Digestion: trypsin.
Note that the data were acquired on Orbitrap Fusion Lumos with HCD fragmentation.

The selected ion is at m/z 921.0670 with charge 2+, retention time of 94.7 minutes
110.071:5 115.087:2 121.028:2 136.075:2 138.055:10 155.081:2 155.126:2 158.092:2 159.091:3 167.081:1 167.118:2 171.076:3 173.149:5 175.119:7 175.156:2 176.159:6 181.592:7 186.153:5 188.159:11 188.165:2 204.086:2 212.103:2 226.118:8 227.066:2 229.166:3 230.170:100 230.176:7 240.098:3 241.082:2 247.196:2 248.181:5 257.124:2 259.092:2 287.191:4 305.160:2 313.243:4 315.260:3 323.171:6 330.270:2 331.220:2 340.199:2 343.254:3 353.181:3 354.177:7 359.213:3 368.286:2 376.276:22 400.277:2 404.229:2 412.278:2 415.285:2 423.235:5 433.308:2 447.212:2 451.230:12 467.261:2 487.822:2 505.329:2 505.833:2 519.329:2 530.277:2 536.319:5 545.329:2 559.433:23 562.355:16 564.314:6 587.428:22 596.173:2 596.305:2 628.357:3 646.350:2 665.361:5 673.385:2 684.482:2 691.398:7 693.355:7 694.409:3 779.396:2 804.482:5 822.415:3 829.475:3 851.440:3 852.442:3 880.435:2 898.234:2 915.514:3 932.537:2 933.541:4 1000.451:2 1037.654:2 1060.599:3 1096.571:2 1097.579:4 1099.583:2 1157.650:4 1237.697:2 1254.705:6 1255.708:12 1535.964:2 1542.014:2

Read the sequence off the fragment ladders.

Charge 2+ and m/z 921.0670 put the neutral mass of the precursor at 1840.119 Da.

From the C-terminus, the y series, with water plus one proton (19.018) as its origin:
y1 376.276: +357.258 = K(+229.16)
y2 562.355: +186.079 = W
y3 691.398: +129.043 = E
y4 804.482: +113.084 = L/I
y5 932.537: +128.055 = Q
y6 1060.599: +128.062 = Q
y7 1157.650: +97.051 = P
y8 1254.705: +97.055 = P
Gap between the last y ion and the whole peptide (MH+): 586.42 = K(+229.16) with the terminal +229.16

We read the b series from the N-terminus, starting from a proton (1.007):
b1 587.428: +586.421 = K(+229.16) with the terminal +229.16
b2 684.482: +97.054 = P
b? 1037.654: +353.172 = a gap that this step does not resolve

Peptide: [TMT6plex]-K[TMT6plex]PPQQLEWK[TMT6plex] | calculated mass: 1840.118 Da. Caveat: nothing in these steps tells L from I.

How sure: confident, 99%
Peaks accounted for: 159.091 = imm. W, 230.170 = whole tag, 323.171 = internal PPQ, 354.177 = internal PQQ, 376.276 = y1, 451.230 = internal PPQQ, 467.261 = internal PQQL, 519.329 = b5^2+, 545.329 = y2-17, 559.433 = a1, 562.355 = y2, 564.314 = internal PPQQL, 587.428 = b1, 596.305 = internal PQQLE, 673.385 = y3-18, 684.482 = b2, 691.398 = y3, 693.355 = internal PPQQLE, 804.482 = y4, 915.514 = y5-17, 932.537 = y5, 1037.654 = b5, 1060.599 = y6, 1157.650 = y7, 1254.705 = y8